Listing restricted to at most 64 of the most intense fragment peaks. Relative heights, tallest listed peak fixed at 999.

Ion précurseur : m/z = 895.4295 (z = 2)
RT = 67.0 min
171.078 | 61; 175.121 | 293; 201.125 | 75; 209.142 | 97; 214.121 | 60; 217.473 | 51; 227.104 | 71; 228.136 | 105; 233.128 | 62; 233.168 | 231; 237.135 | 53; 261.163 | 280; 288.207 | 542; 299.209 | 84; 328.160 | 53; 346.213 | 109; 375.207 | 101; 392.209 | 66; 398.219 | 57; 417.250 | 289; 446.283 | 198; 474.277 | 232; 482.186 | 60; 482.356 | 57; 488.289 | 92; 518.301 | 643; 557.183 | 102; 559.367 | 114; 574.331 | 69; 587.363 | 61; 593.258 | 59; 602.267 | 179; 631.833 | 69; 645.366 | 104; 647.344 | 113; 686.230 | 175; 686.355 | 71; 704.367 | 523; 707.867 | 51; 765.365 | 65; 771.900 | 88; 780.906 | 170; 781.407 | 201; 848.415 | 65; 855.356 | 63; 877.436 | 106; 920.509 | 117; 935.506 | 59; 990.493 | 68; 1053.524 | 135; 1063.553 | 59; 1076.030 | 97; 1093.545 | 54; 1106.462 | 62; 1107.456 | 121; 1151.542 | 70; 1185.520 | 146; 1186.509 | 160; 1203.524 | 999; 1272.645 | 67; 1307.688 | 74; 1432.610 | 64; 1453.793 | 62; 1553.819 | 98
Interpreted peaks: {"y1": 175.121, "internal VGG": 214.121, "internal GGI": 228.136, "a2": 233.168, "b2": 261.163, "y2": 288.207, "b4": 417.250, "a5": 446.283, "b5": 474.277, "y4": 518.301, "internal PHNC[Trioxidation]G": 557.183, "a6": 559.367, "b6": 587.363, "y10-H2O^2+": 593.258, "y10^2+": 602.267, "y5": 647.344, "internal PHNC[Trioxidation]GE": 686.230, "y6-H2O": 686.355, "y6": 704.367, "y14^2+": 765.365, "y7": 855.356, "y9": 1106.462, "y10-H2O": 1185.520, "y10-NH3": 1186.509, "y10": 1203.524}
Leading candidate: IFVGGIPHNC[Trioxidation]GETELR
Confidence: highly likely
PTMs: trioxidation on C10
Chemical formula: C76H120N22O26S
Theoretical neutral mass: 1788.8465 Da
Precursor error: -1.1 ppm
Matched intensity: 64%
Bond coverage: 11 of 15
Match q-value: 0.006
Observed mass: 1788.844 Da
Residues whose order the peaks leave open: I1-F2, V3-G4, H8-N9, T13-E14

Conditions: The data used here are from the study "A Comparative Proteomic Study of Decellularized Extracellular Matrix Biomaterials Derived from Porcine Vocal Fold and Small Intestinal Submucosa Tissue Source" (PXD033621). Organism: Sus scrofa. Sample details: material: small intestinal submucosa; treatment: decellularized (commercial). Digestion of the proteins employed trypsin. These spectra were measured on Orbitrap Fusion.